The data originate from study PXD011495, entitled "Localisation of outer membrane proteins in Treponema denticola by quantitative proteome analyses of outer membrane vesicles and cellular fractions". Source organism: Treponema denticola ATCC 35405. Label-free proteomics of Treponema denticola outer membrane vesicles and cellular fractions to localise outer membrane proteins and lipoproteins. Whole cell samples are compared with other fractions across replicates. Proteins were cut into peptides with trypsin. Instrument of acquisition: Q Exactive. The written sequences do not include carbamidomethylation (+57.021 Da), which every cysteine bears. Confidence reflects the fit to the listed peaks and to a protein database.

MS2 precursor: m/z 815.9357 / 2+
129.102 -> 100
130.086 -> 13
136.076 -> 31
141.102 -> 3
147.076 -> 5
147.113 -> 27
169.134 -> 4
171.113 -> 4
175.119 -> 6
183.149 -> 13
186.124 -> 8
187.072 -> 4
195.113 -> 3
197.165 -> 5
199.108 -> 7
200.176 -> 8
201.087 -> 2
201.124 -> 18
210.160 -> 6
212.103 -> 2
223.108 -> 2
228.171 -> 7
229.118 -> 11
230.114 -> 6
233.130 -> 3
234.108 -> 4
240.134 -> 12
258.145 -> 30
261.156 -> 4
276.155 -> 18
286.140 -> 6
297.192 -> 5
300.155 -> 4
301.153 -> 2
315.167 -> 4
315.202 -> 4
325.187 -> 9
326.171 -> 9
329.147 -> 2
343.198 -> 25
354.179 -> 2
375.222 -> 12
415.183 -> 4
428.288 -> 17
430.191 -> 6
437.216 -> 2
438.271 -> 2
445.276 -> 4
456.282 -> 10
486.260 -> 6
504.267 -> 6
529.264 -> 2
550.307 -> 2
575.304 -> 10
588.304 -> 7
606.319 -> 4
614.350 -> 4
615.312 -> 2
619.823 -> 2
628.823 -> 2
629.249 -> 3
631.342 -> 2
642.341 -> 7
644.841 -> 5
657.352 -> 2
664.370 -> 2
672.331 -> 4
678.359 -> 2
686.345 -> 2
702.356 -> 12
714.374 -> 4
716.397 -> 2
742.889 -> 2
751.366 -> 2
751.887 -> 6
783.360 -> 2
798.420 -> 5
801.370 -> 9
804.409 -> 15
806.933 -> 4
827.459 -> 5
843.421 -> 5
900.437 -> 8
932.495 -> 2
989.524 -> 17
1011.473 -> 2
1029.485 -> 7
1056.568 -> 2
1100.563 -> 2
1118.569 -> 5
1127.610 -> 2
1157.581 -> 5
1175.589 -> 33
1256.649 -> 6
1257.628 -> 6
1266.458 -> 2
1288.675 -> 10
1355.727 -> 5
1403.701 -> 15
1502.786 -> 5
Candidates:
1. KVDIGEGKTQAEVEK - very high, 99%
Modifications: none
Precursor mass error: -0.3 ppm
Precursor neutral mass: 1629.857 Da
Stretches of unproven order: G7-K8, T9-Q10
Interpreted peaks: 129.102 is y1-H2O; 1175.589 is y11; 258.145 is y2-H2O; 147.113 is y1; 343.198 is b3; 201.124 is int DI-CO; 276.155 is y2; 989.524 is y9; 428.288 is a4; 1403.701 is y13; 804.409 is y7; 130.086 is y1-NH3; 702.356 is y13++; 375.222 is y3; 229.118 is int DI; 575.304 is y5; 456.282 is b4; 1288.675 is y12; 326.171 is b3-NH3; 325.187 is b3-H2O; 200.176 is a2; 186.124 is int GK; 588.304 is y11++; 642.341 is b6; 228.171 is b2; 230.114 is int TQ; 504.267 is y4; 210.160 is b2-H2O; 486.260 is y4-H2O; 286.140 is int DIG; 1256.649 is b12; 751.887 is y14++; 430.191 is int TQAE; 1355.727 is b13; 827.459 is b8; 1157.581 is y11-H2O; 1118.569 is y10; 644.841 is y12++; 415.183 is int DIGE; 300.155 is int IGE; 614.350 is a6; 806.933 is p-H2O++; 315.167 is int EGK; 187.072 is int GE; 171.113 is int IG; 315.202 is a3; 329.147 is int QAE; 438.271 is b4-H2O; 742.889 is b14++; 1100.563 is y10-H2O; 1127.610 is b11; 212.103 is int TQ-H2O; 1056.568 is b10; 201.087 is int AE; 628.823 is b12++; 619.823 is b12-H2O++; 678.359 is b13++; 301.153 is int TQA